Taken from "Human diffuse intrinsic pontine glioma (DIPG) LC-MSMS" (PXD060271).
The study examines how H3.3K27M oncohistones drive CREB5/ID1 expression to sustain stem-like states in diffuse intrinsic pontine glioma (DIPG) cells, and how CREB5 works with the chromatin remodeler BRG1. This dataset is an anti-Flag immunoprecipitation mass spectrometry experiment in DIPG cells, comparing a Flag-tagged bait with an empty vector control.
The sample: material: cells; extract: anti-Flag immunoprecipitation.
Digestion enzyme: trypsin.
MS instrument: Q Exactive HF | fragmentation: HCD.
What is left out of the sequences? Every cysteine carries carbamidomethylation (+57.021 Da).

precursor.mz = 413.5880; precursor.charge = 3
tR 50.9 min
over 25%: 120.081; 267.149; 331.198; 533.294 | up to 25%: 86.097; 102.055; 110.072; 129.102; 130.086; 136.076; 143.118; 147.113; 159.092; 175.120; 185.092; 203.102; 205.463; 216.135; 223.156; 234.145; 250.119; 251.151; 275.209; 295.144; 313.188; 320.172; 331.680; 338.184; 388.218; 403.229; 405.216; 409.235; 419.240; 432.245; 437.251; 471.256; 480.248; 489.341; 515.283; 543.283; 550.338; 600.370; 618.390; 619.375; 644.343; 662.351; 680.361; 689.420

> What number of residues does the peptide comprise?
Number of residues: 11.

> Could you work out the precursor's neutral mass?
It is 1237.742 Da, since (m/z − 1.00728) × 3 gives that value.

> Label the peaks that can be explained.
mz,ion
86.097,L/I immonium
102.055,E immonium
110.072,H immonium
129.102,y1-H2O
130.086,y1-NH3
147.113,y1
223.156,a2
251.151,b2
275.209,y2
320.172,b3-H2O
338.184,b3
419.240,b4-H2O
437.251,b4
489.341,y4
550.338,b5
600.370,y5-H2O
618.390,y5
689.420,y6

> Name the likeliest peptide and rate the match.
HISVLAETIKK - 0.99

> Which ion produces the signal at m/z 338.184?
m/z 338.184 is due to b3, that is, the first 3 residues (HIS), charge 1+.

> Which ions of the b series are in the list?
b2, b3, b4 and b5.